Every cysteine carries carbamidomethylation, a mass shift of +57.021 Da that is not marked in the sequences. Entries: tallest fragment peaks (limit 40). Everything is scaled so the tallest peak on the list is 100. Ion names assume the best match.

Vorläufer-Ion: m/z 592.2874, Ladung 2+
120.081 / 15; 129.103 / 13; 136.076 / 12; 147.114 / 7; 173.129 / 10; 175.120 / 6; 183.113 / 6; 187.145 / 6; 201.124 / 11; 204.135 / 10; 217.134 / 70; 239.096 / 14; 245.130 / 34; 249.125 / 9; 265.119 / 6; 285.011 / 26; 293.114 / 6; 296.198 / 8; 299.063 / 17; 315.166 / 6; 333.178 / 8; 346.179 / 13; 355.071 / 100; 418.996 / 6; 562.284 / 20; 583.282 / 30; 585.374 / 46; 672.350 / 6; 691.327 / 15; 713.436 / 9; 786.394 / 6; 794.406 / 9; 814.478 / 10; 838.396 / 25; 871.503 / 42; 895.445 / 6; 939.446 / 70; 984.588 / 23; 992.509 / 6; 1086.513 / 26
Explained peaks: 147.114 (y1 +K), 204.135 (y2 +G), 333.178 (y3 +E), 562.284 (y5 +TQ), 691.327 (y6 +E), 838.396 (y7 +F), 939.446 (y8 +T), 1086.513 (y9 +F), 245.130 (b2 +PF), 346.179 (b3 +T), 129.103 (y1-18), 315.166 (y3-18), 217.134 (a2), 583.282 (parent-18(2+)), 249.125 (FT internal), 120.081 (imm(F))
Plausible peptides:
1. PFTFETQEGK (confidence 99%)
Mods: none
Calculated monoisotopic mass: 1182.5557 Da
Error: +3.8 ppm
Intensity explained: 48%
Organism: Homo sapiens
Stretches of unproven order: T6-Q7

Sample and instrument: Sample species: Homo sapiens. The protease here was trypsin. Method used for fragmentation: HCD.